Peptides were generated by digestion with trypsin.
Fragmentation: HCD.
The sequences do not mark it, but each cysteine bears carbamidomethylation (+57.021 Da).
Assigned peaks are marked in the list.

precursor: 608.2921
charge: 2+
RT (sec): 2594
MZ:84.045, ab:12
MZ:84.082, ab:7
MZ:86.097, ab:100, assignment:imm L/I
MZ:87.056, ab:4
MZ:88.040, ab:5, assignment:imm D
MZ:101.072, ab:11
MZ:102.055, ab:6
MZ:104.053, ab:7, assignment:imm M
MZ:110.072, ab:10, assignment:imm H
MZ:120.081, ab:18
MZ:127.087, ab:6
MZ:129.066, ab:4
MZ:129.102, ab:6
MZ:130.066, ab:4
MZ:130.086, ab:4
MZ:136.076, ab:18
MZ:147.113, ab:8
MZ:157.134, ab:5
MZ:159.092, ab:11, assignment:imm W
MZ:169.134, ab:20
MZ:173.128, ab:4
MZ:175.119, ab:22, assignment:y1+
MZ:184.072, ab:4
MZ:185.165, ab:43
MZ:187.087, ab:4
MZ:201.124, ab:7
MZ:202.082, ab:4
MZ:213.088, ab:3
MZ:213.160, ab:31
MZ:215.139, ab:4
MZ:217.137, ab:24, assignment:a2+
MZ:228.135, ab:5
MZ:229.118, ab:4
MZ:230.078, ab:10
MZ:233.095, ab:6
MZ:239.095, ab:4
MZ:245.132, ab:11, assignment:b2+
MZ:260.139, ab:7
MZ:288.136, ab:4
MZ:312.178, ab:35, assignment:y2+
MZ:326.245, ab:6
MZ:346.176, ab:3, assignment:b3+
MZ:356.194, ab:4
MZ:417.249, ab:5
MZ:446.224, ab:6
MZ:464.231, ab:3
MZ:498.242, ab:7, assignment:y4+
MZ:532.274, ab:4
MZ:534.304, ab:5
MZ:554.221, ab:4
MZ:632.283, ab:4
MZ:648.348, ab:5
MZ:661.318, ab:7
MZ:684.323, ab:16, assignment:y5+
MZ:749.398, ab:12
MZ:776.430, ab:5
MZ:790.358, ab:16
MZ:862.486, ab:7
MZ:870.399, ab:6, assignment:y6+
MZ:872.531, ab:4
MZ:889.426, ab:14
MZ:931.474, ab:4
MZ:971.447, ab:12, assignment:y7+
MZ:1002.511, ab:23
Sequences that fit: {"IMTWWADHR": "almost certain"}
Modified residues: none
Formula: C56H78N16O13S
Theoretical neutral mass: 1214.5655 Da
Explained intensity: 40%
Cleavages seen: 6 of 8
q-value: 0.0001
Likely also present: IVLVEEDLER (2+), giving b2+ 213.160, b3+ 326.245, y3+ 417.249, y4+ 532.274, y5+ 661.318, y6+ 790.358, y7+ 889.426, y8+ 1002.511